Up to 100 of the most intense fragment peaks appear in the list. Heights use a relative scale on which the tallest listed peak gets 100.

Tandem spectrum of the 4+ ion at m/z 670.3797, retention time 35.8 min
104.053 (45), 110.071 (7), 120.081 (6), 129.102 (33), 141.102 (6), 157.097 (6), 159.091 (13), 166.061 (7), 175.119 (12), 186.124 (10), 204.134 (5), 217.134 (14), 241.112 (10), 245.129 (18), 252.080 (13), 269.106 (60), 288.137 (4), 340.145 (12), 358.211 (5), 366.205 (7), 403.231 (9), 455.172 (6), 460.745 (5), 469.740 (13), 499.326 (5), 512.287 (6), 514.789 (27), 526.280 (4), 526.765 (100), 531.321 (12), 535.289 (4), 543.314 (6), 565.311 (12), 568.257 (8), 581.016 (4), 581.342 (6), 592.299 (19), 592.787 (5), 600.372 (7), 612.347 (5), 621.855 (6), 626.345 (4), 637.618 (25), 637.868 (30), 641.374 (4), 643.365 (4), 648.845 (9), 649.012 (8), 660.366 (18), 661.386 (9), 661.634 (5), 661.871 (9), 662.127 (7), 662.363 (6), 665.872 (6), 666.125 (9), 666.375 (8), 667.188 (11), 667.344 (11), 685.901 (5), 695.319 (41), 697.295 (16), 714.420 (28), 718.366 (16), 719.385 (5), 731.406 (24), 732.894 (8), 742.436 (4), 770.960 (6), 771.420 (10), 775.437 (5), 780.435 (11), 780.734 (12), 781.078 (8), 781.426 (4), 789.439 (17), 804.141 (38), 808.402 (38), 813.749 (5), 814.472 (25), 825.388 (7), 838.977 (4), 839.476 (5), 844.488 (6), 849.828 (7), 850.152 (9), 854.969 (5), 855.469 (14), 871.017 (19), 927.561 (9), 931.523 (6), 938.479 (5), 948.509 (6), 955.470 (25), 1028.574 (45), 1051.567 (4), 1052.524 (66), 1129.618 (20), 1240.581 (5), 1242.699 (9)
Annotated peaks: immonium M (104.053); immonium H (110.071); y1 (175.119); int(GK) (186.124); a2 (241.112); b2 (269.106); b3 (340.145); y6^2+ (366.205); y3 (403.231); b4 (455.172); b8-H2O^2+ (460.745); b8^2+ (469.740); y9^2+ (514.789); b9^2+ (526.280); y4 (531.321); y15^3+ (543.314); y10^2+ (565.311); b5 (568.257); y16^3+ (581.016); b17^3+ (612.347); y11^2+ (621.855); b11^2+ (626.345); y23^4+ (637.618); y23^4+ isotope (637.868); y5 (660.366); parent-H2O^4+ (665.872); parent-NH3^4+ (666.125); parent-NH3^4+ isotope (666.375); y12^2+ (685.901); b6 (697.295); y13^2+ (714.420); y6 (731.406); y14^2+ (770.960); b14^2+ (775.437); y22^3+ (804.141); y15^2+ (814.472); b7 (825.388); y7 (844.488); y23^3+ (849.828); y16^2+ (871.017); y17^2+ (927.561); y8 (931.523); b8 (938.479); y9 (1028.574); b9 (1051.567); y10 (1129.618); y11 (1242.699)
ID: MHADLEKLLSLGKITPSLAEKLDR
Posterior probability: 0.99
Modified residues: none | Calculated monoisotopic mass: 2677.4837 Da | Error: +2.2 ppm | Explained intensity: 49% | Bonds covered: 22 of 23 | From protein: GreA/GreB family elongation factor (Amuc_0531, B2UNZ9) | Neutral mass: 2677.490 Da
Probably co-isolated: VGMPFICGPYAGK, 2+, precursor 670.33. Ions: b2 (157.097); y2 (204.134); b3 (288.137); y5 (535.289); y7 (695.319); y8 (808.402); y9 (955.470); y10 (1052.524); y12 (1240.581)

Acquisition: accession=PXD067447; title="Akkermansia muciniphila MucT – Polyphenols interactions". The biological source of the sample is Akkermansia muciniphila ATCC BAA-835. The protease here was trypsin. The fragmentation method was HCD, and the measurements were made on Orbitrap Exploris 480.